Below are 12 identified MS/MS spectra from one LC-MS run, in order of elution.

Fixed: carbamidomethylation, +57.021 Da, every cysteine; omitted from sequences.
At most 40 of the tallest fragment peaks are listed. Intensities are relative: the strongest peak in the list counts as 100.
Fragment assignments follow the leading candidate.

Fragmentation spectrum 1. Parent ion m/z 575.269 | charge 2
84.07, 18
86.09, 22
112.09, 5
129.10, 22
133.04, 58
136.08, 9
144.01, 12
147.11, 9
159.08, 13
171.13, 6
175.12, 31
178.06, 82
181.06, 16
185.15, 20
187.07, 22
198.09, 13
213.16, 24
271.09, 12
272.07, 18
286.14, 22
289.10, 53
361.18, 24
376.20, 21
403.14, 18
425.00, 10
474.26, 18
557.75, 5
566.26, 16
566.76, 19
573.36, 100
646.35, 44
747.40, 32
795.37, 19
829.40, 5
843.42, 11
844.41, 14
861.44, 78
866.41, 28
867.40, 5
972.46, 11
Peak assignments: 112.09: imm. R-NH3 | 133.04: a1 | 175.12: y1 | 187.07: internal GE | 271.09: b2-H2O | 272.07: b2-NH3 | 289.10: b2 | 361.18: y3 | 403.14: b3 | 474.26: y4 | 566.26: prec-H2O++ | 566.76: prec-NH3++ | 646.35: y6 | 747.40: y7 | 844.41: y8-NH3 | 861.44: y8 | 972.46: y9-NH3
Rank 1: CQNTATLGER
Match probability: 0.99

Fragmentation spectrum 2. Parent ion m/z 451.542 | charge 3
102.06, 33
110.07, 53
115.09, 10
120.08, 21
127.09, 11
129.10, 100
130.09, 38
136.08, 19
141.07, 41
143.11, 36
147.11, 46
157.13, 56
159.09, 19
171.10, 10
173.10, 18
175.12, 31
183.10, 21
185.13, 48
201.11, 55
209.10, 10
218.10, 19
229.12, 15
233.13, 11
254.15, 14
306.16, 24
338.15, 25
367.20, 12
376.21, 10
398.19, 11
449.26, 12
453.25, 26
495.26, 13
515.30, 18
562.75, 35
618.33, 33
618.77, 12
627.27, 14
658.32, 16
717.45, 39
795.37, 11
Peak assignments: 102.06: imm. E | 110.07: imm. H | 129.10: y1-H2O | 130.09: y1-NH3 | 136.08: imm. Y | 147.11: y1 | 229.12: b2 | 398.19: y6++ | 495.26: y4 | 562.75: y9++ | 618.77: y10-NH3++ | 627.27: y10++ | 658.32: y5 | 795.37: y6
Rank 1: VEAEEHYYNAK
Match probability: 0.99

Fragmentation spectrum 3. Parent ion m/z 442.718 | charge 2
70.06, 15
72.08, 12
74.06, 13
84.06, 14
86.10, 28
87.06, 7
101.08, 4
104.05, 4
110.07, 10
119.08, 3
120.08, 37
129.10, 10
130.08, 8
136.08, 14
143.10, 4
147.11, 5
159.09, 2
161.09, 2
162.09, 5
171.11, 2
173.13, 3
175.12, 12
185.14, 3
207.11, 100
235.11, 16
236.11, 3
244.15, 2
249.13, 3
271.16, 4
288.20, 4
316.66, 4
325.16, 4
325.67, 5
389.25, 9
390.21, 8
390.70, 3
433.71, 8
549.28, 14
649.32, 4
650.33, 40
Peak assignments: 74.06: imm. T | 86.10: imm. L/I | 120.08: imm. F | 175.12: y1 | 207.11: a2 | 235.11: b2 | 288.20: y2 | 316.66: y5-H2O++ | 325.67: y5++ | 389.25: y3 | 433.71: prec-H2O++ | 549.28: y4 | 650.33: y5
Rank 1: SFTCTLR
Match probability: 0.99

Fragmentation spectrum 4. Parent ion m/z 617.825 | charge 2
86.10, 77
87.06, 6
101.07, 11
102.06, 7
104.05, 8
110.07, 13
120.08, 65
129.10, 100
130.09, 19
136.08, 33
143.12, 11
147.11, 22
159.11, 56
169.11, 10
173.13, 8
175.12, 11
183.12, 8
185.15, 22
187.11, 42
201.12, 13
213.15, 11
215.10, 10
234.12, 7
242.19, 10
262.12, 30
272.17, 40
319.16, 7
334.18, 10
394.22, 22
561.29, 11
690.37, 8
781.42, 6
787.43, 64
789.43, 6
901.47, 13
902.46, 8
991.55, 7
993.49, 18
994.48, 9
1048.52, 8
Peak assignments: 86.10: imm. L/I | 87.06: imm. N | 120.08: imm. F | 129.10: y1-H2O | 147.11: y1 | 187.11: b2 | 334.18: b3 | 394.22: y8++ | 690.37: y7 | 787.43: y8 | 901.47: y9 | 1048.52: y10
Rank 1: SVFNPGSNLATK
Match probability: 0.90

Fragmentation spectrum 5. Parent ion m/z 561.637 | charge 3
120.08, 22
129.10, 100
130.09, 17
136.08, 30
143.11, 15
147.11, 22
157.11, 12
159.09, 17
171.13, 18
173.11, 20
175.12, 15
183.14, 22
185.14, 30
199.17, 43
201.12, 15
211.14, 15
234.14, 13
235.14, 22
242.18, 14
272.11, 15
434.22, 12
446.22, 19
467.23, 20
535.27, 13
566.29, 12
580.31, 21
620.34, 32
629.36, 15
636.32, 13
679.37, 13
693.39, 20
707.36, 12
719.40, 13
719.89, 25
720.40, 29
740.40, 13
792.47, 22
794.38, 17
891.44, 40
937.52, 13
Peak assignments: 234.14: y2 | 434.22: y4 | 446.22: y9++ | 467.23: internal LDTH | 535.27: y5 | 580.31: b5 | 636.32: y6 | 693.39: b6 | 707.36: y7 | 792.47: b7 | 794.38: y8 | 891.44: y9
Rank 1: LLDTHLVPSATTAESK
Match probability: 0.99

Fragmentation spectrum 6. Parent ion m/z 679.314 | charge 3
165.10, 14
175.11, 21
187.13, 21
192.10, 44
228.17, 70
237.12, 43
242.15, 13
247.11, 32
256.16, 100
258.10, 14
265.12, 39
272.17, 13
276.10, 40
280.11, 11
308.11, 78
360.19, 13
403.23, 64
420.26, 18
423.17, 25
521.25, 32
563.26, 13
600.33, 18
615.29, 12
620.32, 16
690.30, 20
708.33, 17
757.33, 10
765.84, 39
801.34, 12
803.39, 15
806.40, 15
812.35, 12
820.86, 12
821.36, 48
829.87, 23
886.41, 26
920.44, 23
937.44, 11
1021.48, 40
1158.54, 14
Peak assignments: 237.12: a2 | 242.15: internal IQ | 247.11: b2-H2O | 265.12: b2 | 360.19: b3-H2O | 521.25: y4 | 615.29: y10++ | 620.32: y5 | 708.33: y12++ | 757.33: y13-NH3++ | 765.84: y13++ | 806.40: y6 | 820.86: y14-H2O++ | 821.36: y14-NH3++ | 829.87: y14++ | 886.41: y15++ | 920.44: y7 | 1021.48: y8 | 1158.54: y9
Rank 1: YTIQDADAHTNWVSCVR
Match probability: 0.99

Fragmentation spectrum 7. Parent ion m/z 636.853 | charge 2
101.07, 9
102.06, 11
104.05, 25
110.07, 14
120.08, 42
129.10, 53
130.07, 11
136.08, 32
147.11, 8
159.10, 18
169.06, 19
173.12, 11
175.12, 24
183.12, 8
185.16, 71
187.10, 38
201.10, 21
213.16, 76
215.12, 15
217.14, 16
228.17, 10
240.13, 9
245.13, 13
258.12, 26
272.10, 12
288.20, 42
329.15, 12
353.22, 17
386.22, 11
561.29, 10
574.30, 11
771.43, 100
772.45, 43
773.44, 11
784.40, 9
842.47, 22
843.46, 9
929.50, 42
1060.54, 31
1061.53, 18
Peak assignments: 104.05: imm. M | 175.12: y1 | 185.16: a2 | 213.16: b2 | 217.14: internal LM-CO | 245.13: internal LM | 288.20: y2 | 386.22: y7++ | 561.29: y5 | 771.43: y7 | 842.47: y8 | 929.50: y9 | 1060.54: y10
Rank 1: VLMSAPLSADLR
Match probability: 0.99

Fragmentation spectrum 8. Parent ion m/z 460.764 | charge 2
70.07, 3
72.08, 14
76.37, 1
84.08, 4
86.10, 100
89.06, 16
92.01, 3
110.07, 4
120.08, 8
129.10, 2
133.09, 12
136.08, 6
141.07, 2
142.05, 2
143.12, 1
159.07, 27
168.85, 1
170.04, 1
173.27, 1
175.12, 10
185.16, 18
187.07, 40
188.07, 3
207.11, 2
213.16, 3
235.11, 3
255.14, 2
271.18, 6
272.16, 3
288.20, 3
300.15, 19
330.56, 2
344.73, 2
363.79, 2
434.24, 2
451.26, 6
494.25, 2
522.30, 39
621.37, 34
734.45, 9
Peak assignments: 72.08: imm. V | 86.10: imm. L/I | 136.08: imm. Y | 159.07: a2 | 175.12: y1 | 185.16: internal LV-CO | 187.07: b2 | 207.11: internal AY-CO | 213.16: internal LV | 235.11: internal AY | 271.18: y2-NH3 | 272.16: a3 | 288.20: y2 | 300.15: b3 | 434.24: y3-NH3 | 451.26: y3 | 522.30: y4 | 621.37: y5 | 734.45: y6
Rank 1: DALVAYLR
Match probability: 0.99

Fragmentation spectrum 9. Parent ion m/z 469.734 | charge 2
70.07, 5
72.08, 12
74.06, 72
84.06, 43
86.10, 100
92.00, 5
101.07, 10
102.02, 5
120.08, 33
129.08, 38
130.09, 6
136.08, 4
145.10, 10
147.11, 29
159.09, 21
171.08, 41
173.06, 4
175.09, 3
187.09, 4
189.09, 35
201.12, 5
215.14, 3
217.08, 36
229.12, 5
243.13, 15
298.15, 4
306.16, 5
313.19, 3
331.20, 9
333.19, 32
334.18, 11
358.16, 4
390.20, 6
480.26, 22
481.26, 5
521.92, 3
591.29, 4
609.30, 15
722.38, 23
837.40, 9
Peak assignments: 74.06: a1 | 86.10: imm. L/I | 120.08: imm. F | 130.09: y1-NH3 | 147.11: y1 | 159.09: imm. W | 189.09: a2 | 201.12: internal DL-CO | 215.14: internal LE-CO | 217.08: b2 | 229.12: internal DL | 243.13: internal LE | 333.19: y2 | 358.16: internal DLE | 390.20: internal LEF | 480.26: y3 | 591.29: y4-H2O | 609.30: y4 | 722.38: y5 | 837.40: y6
Rank 1: TDLEFWK
Match probability: 0.99

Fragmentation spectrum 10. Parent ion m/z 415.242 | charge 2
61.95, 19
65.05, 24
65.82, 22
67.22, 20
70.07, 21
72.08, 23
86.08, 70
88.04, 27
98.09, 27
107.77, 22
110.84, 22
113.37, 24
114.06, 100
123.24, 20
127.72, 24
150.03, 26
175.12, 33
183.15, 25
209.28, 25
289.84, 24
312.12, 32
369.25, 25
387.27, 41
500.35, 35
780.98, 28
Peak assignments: 72.08: imm. V | 88.04: imm. D | 114.06: b1 | 175.12: y1 | 312.12: b3-H2O | 387.27: y3 | 500.35: y4
Rank 1: [+42.0106]-ADTLVLR
Match probability: 0.99

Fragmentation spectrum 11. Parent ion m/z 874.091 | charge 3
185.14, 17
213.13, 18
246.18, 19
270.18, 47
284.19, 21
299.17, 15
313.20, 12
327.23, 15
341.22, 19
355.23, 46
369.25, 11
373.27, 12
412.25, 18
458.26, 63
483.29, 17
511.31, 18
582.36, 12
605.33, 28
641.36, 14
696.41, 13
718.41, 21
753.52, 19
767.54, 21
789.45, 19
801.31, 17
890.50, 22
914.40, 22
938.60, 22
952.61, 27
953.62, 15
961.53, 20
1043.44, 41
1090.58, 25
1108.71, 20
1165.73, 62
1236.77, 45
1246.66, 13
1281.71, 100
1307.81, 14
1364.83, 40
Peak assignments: 246.18: y2 | 458.26: y4 | 605.33: y5 | 718.41: y6 | 789.45: y7 | 801.31: b7 | 890.50: y8 | 914.40: b8 | 961.53: y9 | 1043.44: b9 | 1090.58: y10 | 1246.66: y12
Rank 1: GDHTNFEIEPSFGVEATALFPDVK
Match probability: 0.99

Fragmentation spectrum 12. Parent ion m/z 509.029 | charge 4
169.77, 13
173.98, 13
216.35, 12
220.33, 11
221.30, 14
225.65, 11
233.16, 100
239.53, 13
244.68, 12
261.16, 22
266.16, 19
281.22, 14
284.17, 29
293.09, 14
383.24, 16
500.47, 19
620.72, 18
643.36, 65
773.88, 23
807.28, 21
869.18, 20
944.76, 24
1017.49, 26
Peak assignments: 233.16: a2 | 261.16: b2 | 266.16: y2-H2O | 284.17: y2 | 383.24: y3 | 643.36: y5 | 773.88: y12++ | 1017.49: b8
Rank 1: LFILDYHDLFLPYVHK
Match probability: 0.90

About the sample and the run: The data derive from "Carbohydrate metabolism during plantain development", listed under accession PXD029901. Derived from Musa AAB Group. Recorded for this sample: material: fruit pulp; extract: phenol extraction, ammonium acetate precipitation, tryptic digest. Protein digestion was performed with trypsin. The experiment used Q Exactive as its mass spectrometer.